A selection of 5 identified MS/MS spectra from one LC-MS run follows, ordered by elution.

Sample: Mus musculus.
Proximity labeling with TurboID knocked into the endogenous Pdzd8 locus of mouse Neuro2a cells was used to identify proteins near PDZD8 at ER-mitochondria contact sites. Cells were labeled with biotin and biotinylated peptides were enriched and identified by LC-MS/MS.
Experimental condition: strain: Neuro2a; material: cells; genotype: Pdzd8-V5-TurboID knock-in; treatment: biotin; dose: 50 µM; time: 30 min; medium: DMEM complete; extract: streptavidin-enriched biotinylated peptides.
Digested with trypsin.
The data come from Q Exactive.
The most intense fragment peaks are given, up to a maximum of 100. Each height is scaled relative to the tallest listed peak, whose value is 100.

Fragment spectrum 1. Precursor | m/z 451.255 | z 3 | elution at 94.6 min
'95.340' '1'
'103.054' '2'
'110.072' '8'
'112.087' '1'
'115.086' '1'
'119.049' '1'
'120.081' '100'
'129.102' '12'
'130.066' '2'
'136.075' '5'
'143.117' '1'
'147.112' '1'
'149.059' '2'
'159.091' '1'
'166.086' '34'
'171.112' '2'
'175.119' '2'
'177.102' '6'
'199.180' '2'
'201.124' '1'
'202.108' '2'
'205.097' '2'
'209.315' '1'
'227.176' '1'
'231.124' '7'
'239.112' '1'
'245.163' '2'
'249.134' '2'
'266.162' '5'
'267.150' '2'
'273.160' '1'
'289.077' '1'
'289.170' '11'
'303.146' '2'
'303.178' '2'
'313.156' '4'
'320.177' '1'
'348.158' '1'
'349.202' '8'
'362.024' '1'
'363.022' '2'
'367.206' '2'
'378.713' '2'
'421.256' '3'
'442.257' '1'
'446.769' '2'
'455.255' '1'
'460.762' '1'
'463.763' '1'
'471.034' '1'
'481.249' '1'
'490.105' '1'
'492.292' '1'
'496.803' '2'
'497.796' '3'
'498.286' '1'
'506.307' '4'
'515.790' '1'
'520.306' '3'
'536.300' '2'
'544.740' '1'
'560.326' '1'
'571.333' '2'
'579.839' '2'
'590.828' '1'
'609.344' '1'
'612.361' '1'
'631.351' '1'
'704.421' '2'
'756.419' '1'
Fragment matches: 166.086 is y(1), 313.156 is y(2), 266.162 is b(2), 367.206 is b(3), 481.249 is b(5), 609.344 is b(6), 446.769 is b(9)^2, 520.306 is b(10)^2, 249.134 is b(2)-NH3, 349.202 is b(3)-H2O, 704.421 is b(7)-H2O, 143.117 is internal LG-CO, 171.112 is internal LG, 177.102 is internal GF-CO, 199.180 is internal IL-CO, 205.097 is internal GF, 227.176 is internal IL, 239.112 is internal HT, 110.072 is Imm-H, 120.081 is Imm-F
Putative peptide: KHTGGKILGFFF
Reliability: very high
Other possibilities: nothing close
Molecular formula: C67H98N16O14
Explained intensity: 64%
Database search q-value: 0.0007

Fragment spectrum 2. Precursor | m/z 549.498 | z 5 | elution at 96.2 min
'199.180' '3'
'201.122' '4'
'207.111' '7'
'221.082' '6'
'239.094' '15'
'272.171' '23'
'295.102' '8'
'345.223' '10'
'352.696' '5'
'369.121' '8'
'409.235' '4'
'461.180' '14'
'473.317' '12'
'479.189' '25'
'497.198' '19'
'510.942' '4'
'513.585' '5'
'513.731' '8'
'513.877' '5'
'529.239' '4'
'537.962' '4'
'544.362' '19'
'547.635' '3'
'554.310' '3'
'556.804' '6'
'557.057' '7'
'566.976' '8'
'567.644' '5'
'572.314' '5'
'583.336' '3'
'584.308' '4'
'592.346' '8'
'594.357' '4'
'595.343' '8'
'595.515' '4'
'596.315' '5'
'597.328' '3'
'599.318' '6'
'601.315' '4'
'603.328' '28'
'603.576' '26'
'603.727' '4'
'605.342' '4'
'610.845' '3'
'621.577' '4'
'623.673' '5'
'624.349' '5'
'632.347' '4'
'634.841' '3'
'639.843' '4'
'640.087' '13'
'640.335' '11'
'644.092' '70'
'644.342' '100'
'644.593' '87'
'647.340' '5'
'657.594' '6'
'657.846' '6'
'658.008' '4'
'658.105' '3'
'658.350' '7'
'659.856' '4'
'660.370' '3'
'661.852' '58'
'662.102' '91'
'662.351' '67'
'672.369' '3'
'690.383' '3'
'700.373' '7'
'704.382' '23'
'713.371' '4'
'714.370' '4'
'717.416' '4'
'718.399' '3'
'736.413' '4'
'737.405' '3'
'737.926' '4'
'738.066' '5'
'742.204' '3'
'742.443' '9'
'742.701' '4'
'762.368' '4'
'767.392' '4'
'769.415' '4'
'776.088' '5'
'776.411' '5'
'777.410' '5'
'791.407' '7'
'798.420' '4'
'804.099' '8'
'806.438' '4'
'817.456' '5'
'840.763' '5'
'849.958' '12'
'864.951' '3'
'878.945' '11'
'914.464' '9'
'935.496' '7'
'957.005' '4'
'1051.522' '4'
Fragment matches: 345.223 is y(3), 473.317 is y(4), 704.382 is y(6), 352.696 is y(6)^2, 409.235 is y(7)^2, 806.438 is y(13)^2, 537.962 is y(13)^3, 849.958 is y(14)^2, 566.976 is y(14)^3, 623.673 is y(16)^3, 804.099 is y(20)^3, 659.856 is y(11)-NH3^2, 658.350 is b(5)-H2O, 914.464 is b(8)-H2O
Putative peptide: VAYWRQAGLSYIRFSQIC(+57.02)AKAVR
Reliability: high
Other possibilities: nothing close
Molecular formula: C125H195N37O31S
Explained intensity: 10%
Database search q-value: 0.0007

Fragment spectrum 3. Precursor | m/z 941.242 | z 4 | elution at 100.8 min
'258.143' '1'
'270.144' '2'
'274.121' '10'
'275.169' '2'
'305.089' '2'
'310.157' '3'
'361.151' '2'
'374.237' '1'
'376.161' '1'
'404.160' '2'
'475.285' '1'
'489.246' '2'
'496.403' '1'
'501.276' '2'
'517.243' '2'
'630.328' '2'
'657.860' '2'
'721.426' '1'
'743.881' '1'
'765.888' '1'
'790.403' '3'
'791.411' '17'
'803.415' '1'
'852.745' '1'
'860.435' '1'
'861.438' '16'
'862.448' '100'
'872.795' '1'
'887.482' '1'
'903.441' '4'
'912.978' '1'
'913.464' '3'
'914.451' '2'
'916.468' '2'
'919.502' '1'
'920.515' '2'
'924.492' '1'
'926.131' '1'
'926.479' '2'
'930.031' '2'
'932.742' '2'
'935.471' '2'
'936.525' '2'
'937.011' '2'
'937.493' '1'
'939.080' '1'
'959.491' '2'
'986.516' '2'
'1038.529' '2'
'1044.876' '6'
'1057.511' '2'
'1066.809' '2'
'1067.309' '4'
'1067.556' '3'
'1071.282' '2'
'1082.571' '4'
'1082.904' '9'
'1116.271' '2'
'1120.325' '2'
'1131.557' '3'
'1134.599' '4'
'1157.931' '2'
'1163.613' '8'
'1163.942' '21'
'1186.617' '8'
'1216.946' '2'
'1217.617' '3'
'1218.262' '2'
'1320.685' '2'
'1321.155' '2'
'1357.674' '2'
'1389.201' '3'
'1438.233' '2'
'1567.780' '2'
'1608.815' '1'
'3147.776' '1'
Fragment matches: 275.169 is y(2), 374.237 is y(3), 475.285 is y(4), 1186.617 is y(11), 657.860 is y(12)^2, 765.888 is y(14)^2, 1057.511 is y(18)^2, 861.438 is y(22)^3, 926.131 is y(24)^3, 1438.233 is y(25)^2, 1044.876 is y(28)^3, 1082.571 is y(29)^3, 1134.599 is y(31)^3, 1163.613 is y(32)^3, 1216.946 is y(33)^3, 274.121 is b(2), 361.151 is b(3), 517.243 is b(5), 630.328 is b(6), 986.516 is b(10), 258.143 is y(2)-NH3, 489.246 is a(5), 305.089 is internal C(+57.02)SG, 404.160 is internal C(+57.02)SGV, 1082.904 is y(29)^3 13C, 1163.942 is y(32)^3 13C
Putative peptide: LC(+57.02)SGVLGTVVHGKVLQYYQESEKPEELGSVTVQK
Reliability: high
Other possibilities: nothing close
Molecular formula: C166H269N43O54S
Explained intensity: 35%
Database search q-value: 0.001

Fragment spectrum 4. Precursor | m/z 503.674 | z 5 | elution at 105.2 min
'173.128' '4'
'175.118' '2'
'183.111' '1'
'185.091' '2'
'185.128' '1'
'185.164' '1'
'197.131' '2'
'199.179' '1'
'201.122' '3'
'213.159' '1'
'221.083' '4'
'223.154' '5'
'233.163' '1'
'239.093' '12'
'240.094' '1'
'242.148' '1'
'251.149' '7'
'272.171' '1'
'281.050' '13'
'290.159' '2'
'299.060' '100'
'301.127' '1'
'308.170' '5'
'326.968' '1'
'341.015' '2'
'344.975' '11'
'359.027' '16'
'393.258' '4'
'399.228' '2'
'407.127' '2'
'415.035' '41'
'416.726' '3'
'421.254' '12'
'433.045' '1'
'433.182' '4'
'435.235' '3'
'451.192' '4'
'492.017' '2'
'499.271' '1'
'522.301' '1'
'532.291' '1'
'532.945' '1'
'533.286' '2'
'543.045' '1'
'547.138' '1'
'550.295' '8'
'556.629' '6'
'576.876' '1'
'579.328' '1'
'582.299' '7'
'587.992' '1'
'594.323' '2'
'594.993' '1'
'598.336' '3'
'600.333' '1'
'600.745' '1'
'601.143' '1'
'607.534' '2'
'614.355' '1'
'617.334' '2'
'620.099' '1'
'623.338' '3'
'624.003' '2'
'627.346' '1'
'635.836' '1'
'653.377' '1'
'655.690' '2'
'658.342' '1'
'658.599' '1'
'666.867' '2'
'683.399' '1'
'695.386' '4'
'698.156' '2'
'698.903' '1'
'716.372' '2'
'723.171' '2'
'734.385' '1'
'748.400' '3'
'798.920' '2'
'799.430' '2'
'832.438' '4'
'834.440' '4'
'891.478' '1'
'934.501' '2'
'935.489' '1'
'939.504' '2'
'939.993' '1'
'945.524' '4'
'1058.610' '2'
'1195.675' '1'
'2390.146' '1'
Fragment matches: 175.118 is y(1), 272.171 is y(2), 435.235 is y(3), 582.299 is y(4), 695.386 is y(5), 832.438 is y(6), 416.726 is y(6)^2, 945.524 is y(7), 1058.610 is y(8), 1195.675 is y(9), 598.336 is y(9)^2, 399.228 is y(9)^3, 666.867 is y(10)^2, 748.400 is y(11)^2, 499.271 is y(11)^3, 798.920 is y(12)^2, 532.945 is y(12)^3, 834.440 is y(13)^2, 556.629 is y(13)^3, 594.323 is y(14)^3, 934.501 is y(15)^2, 623.338 is y(15)^3, 655.690 is y(16)^3, 251.149 is b(2), 308.170 is b(3), 421.254 is b(4), 550.295 is b(5), 734.385 is b(7), 290.159 is b(3)-H2O, 532.291 is b(5)-H2O, 716.372 is b(7)-H2O, 223.154 is a(2), 393.258 is a(4), 522.301 is a(5)
Putative peptide: HIGIEPSLATYHHIIHLFYPR
Reliability: very high
Other possibilities: nothing close
Molecular formula: C120H176N32O28
Explained intensity: 29%
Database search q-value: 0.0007

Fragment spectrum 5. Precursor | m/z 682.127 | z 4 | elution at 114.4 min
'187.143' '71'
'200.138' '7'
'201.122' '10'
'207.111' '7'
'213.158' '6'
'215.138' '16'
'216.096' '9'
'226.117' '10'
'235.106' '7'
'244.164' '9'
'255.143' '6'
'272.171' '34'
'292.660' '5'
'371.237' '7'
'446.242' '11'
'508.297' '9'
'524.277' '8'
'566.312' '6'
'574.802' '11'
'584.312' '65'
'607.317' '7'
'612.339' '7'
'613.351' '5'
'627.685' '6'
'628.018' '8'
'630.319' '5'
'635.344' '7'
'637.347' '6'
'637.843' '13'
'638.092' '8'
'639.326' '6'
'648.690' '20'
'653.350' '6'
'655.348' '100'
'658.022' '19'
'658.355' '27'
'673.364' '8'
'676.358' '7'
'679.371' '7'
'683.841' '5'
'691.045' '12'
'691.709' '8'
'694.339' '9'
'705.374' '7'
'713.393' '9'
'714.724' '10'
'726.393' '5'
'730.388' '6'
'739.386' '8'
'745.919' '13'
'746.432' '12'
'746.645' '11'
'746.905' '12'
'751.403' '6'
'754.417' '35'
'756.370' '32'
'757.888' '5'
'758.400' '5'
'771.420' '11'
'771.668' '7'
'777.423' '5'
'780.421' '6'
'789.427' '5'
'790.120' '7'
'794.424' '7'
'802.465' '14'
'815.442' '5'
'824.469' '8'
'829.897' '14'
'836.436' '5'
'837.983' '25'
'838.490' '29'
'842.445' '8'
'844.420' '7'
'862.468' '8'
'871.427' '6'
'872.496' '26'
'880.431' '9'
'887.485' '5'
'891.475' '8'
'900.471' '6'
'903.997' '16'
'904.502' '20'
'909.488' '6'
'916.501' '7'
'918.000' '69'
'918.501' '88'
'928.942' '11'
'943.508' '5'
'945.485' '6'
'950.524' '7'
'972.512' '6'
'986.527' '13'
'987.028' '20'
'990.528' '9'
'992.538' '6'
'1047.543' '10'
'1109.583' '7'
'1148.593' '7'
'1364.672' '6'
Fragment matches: 272.171 is y(2), 584.312 is y(5), 292.660 is y(5)^2, 655.348 is y(6), 754.417 is y(7), 891.475 is y(8), 446.242 is y(8)^2, 705.374 is y(18)^3, 612.339 is b(6), 566.312 is b(10)^2, 745.919 is b(13)^2, 802.465 is b(14)^2, 837.983 is b(15)^2, 918.000 is b(16)^2, 986.527 is b(17)^2, 658.022 is b(17)^3, 691.045 is b(18)^3, 714.724 is b(19)^3, 255.143 is y(2)-NH3, 1364.672 is y(12)-H2O, 909.488 is b(16)-NH3^2, 658.355 is b(17)^3 13C, 838.490 is b(15)^2 13C, 918.501 is b(16)^2 13C, 987.028 is b(17)^2 13C
Putative peptide: ALGVRDLSYRLVFLAC(+57.02)HVAPTNPR
Reliability: high
Other possibilities: nothing close
Molecular formula: C122H197N37O32S
Explained intensity: 47%
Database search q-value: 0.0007